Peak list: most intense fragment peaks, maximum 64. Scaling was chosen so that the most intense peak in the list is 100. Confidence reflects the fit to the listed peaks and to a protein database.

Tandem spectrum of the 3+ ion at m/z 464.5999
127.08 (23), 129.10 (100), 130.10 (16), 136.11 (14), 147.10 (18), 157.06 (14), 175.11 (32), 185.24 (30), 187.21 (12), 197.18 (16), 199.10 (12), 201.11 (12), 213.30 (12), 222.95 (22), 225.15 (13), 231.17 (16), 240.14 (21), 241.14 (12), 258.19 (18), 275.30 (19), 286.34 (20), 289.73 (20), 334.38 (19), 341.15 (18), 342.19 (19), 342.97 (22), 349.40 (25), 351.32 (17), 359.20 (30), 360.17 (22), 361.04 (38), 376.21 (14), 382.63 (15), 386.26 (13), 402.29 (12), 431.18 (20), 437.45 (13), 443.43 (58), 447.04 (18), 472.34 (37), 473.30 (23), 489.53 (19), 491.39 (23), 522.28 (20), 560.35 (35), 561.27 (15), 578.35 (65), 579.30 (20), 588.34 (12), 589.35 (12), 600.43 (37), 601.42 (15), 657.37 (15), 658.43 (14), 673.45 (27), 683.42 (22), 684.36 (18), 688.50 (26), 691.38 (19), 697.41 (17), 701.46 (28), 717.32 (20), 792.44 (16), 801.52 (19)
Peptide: TRTLQTLSSEKK, 99%
Modifications: none; Molecular formula: C58H106N18O21; Intensity explained: 40%; Backbone bonds with an ion: 9 of 11; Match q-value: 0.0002; Protein match: Serine/threonine-protein kinase DCLK1 (Dclk1, Q9JLM8); Residues: 44-55
Annotated peaks: 147.10 (y1); 275.30 (y2); 491.39 (y4); 578.35 (y5); 691.38 (y6); 792.44 (y7); 258.19 (b2); 359.20 (b3); 472.34 (b4); 600.43 (b5); 701.46 (b6); 351.32 (b6(2+)); 129.10 (y1-H2O); 386.26 (y3-H2O); 560.35 (y5-H2O); 683.42 (b6-H2O); 342.19 (b3-NH3 or b6-H2O(2+)); 561.27 (y5-H2O+i); 579.30 (y5+i); 601.42 (b5+i)

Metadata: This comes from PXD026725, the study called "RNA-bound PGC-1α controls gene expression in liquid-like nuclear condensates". The sample material stems from Mus musculus. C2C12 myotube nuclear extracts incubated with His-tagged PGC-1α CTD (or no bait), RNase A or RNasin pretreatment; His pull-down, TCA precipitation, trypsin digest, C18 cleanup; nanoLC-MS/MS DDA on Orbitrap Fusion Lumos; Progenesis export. The sample was digested using trypsin. Fragment m/z values are accurate only to about 0.5.